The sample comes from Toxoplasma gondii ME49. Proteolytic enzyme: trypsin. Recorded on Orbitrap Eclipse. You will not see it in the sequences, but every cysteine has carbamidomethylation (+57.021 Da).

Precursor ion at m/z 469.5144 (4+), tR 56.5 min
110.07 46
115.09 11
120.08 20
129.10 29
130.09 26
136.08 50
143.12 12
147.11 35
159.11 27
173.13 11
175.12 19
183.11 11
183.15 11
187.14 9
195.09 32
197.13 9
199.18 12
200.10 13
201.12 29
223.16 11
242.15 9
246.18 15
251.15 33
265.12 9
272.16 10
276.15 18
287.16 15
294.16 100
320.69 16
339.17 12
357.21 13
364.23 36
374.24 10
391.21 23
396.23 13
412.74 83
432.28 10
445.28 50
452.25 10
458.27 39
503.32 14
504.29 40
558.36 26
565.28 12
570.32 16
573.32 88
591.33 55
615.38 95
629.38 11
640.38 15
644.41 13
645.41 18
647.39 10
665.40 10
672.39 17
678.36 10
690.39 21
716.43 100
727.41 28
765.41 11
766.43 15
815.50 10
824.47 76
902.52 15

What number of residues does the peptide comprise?
Residue count: 18.

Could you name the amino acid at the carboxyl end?
That is lysine (K).

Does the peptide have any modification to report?
No modification to report.

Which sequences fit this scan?
LLHLTSASDLPSHAATLK
Estimated probability: 0.99
Close rivals: n/a

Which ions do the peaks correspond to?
[(110.07, "Imm-H"), (129.10, "y1-18"), (130.09, "y1-17"), (147.11, "y1"), (199.18, "a2"), (320.69, "y6^2+"), (357.21, "internal AATL"), (364.23, "b3"), (412.74, "y8^2+"), (432.28, "y4"), (503.32, "y5"), (640.38, "y6"), (647.39, "b6-18"), (665.40, "b6"), (727.41, "y7"), (824.47, "y8")]

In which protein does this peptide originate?
Peptidase family c78 protein (TGME49_216020, A0A125YI57), residues 745 to 762.

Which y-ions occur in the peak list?
y1, y4, y5, y6, y7 and y8.

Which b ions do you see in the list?
b3 and b6.